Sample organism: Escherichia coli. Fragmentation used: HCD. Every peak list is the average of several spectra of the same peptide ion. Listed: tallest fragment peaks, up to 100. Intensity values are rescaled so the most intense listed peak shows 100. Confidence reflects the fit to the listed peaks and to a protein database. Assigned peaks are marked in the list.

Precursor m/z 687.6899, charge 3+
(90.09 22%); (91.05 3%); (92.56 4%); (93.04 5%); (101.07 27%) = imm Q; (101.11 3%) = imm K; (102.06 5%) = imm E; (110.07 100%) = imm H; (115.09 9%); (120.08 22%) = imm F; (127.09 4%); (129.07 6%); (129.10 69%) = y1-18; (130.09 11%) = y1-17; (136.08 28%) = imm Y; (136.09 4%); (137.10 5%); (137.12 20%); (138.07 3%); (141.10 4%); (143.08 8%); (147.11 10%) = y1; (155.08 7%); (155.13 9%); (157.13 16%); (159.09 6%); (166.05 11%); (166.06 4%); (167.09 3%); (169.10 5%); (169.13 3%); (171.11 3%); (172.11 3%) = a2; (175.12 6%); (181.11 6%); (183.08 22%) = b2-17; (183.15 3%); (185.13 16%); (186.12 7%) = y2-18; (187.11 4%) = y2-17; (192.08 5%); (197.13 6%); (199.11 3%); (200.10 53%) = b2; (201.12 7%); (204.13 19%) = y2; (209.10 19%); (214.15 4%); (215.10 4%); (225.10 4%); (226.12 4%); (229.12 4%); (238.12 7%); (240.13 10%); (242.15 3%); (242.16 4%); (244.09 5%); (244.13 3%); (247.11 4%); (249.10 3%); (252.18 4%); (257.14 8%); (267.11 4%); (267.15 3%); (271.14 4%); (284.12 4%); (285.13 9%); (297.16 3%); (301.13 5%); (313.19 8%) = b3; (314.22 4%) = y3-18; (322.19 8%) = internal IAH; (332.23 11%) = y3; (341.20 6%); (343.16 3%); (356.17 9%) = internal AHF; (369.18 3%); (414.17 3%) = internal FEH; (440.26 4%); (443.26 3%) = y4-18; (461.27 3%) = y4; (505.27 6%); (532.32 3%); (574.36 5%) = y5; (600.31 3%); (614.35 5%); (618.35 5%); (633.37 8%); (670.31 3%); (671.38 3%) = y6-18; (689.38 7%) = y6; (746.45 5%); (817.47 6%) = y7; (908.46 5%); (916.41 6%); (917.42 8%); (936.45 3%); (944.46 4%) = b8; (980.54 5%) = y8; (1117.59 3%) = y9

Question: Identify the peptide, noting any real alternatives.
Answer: {"AQIAHFFEHYKDLEKGK": 0.99}

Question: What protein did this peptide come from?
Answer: Inorganic pyrophosphatase (ppa, P0A7A9), residues 133 to 149.

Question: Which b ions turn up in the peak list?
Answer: b2, b3 and b8.

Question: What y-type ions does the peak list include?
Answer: y1, y2, y3, y4, y5, y6, y7, y8 and y9.